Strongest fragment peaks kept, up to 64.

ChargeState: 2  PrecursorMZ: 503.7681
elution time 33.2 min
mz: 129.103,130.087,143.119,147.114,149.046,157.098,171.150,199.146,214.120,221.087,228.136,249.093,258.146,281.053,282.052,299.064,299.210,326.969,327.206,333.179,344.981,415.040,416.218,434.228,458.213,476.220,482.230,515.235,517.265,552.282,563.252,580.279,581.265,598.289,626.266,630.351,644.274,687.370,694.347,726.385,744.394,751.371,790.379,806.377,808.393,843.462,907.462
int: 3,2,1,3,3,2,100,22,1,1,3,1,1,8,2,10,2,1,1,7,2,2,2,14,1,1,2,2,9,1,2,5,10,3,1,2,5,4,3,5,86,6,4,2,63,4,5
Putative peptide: VVGGIM[Oxidation]TGEK [0.99]
Modifications: oxidation on M6; Formula: C42H75N11O15S; Calculated mass: 1005.5165 Da; Precursor mass error: +5.1 ppm; Share of listed intensity explained: 86%; Taxon: Homo sapiens; Stretches of unproven order: G8-E9
Fragment annotation:
- a2, 171.150
- y8-CH4SO, 744.394
- y8, 808.393
- b2, 199.146
- y4, 434.228
- y5, 581.265
- y5-CH4SO, 517.265
- y3, 333.179
- y7, 751.371
- y9, 907.462
- y7-CH4SO, 687.370
- y9-CH4SO, 843.462
- y8-H2O, 790.379
- y1, 147.114
- y1-H2O, 129.103
- internal-GGI, 228.136
- y6, 694.347
- y6-CH4SO, 630.351
- y4-H2O, 416.218
- y5-H2O, 563.252
- internal-VG, 157.098
- y1-NH3, 130.087
- internal-M[Oxidation]T, 249.093
- y2-H2O, 258.146
- internal-VGGI, 327.206
- internal-VGG, 214.120

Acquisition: The material is from Homo sapiens. The digest was prepared with trypsin. Method used for fragmentation: HCD.